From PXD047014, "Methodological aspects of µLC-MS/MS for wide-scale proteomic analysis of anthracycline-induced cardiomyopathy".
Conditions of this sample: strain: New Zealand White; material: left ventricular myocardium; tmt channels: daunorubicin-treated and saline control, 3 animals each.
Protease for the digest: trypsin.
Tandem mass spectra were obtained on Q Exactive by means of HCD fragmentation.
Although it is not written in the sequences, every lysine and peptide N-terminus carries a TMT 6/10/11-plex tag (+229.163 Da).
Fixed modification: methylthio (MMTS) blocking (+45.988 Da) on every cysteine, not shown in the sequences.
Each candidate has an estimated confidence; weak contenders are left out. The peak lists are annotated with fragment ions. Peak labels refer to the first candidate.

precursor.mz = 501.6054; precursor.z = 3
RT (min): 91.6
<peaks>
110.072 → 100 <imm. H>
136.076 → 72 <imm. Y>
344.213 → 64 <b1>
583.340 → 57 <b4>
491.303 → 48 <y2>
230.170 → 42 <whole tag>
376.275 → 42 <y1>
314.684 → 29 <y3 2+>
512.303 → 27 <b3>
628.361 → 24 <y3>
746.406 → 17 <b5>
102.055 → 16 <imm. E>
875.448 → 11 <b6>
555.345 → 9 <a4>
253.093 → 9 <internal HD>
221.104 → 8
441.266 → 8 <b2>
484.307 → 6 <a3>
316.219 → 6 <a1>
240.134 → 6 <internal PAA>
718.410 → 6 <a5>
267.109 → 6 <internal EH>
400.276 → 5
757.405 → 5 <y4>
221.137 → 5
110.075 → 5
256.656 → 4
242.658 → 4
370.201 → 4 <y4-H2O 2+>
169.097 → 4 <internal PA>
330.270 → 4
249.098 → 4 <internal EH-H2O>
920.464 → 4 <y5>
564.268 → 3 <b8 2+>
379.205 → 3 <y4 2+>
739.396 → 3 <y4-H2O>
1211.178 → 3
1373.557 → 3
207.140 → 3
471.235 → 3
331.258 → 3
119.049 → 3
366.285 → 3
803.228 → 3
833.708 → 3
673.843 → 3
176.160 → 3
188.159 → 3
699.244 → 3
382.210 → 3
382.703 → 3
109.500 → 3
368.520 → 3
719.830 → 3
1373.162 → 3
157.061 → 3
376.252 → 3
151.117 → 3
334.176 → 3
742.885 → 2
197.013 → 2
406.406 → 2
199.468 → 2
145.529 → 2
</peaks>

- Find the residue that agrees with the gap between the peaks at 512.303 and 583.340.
  The observed gap, 71.037, agrees with the residue mass of alanine (A), 71.037.

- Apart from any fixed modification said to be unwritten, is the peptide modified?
  None to report.

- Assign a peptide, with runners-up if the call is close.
  NPAAYEHDK, firm

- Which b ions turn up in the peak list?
  b1, b2, b3, b4, b5, b6 and b8.